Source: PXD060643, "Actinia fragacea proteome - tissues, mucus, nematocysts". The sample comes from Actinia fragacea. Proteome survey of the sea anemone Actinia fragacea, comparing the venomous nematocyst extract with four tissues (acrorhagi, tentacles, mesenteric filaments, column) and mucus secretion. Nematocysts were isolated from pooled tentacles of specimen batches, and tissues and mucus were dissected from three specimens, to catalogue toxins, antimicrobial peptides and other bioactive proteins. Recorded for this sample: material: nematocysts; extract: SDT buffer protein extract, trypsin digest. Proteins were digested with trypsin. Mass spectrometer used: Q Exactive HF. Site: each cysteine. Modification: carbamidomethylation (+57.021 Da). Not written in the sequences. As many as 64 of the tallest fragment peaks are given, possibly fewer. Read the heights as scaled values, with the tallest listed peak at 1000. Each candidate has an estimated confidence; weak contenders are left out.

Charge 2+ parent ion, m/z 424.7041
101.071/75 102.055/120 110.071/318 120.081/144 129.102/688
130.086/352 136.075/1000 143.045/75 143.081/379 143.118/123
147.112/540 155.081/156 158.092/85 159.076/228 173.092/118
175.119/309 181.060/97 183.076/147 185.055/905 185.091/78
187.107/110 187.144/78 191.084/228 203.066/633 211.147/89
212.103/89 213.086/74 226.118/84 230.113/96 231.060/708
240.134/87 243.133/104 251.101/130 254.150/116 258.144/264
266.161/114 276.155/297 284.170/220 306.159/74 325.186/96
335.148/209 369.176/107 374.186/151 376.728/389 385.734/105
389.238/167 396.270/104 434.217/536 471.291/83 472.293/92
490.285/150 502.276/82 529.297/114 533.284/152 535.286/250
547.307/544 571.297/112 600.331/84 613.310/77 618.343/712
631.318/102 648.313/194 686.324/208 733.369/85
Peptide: DDAGTLEK (0.99)
Modifications: none
Chemical formula: C34H57N9O16
Explained intensity: 39%
Cleavages seen: 7 of 7
Protein match: Cdc42 homolog (LOC116303859, A0A6P8IQH7)
Residues: 121-128
Measured neutral mass: 847.394 Da
Fragment assignments:
Imm-E 102.06
y1-H2O 129.10
y1-NH3 130.09
y1 147.11
a2 203.07
int AGT-H2O 212.10
int AGT 230.11
b2 231.06
y2-H2O 258.14
y2 276.16
y3 389.24
y4 490.29
y5-H2O 529.30
y5 547.31
y6-H2O 600.33
y6 618.34
y7 733.37